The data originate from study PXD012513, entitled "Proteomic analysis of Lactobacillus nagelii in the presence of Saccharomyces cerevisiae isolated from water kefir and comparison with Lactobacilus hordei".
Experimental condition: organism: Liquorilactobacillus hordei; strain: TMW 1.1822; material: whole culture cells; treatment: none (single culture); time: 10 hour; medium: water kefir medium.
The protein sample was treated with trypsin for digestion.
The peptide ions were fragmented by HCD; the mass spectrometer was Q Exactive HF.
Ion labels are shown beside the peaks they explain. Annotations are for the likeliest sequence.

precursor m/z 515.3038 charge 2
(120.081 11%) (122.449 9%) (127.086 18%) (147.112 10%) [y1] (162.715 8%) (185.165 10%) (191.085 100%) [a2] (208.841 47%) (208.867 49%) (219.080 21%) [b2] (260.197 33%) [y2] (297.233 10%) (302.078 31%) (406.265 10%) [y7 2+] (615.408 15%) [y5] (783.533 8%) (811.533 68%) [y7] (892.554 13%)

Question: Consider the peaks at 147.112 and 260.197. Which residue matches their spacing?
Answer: The gap amounts to 113.085; the matching residue is leucine or isoleucine (L/I) at residue mass 113.084.

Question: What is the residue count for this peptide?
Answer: A total of 9 residues.

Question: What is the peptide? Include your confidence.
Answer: M(ox)APVILELK
Estimated confidence: 0.99

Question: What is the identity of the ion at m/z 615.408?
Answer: m/z 615.408 is identified as y5, representing the last 5 residues (ILELK), charge 1+.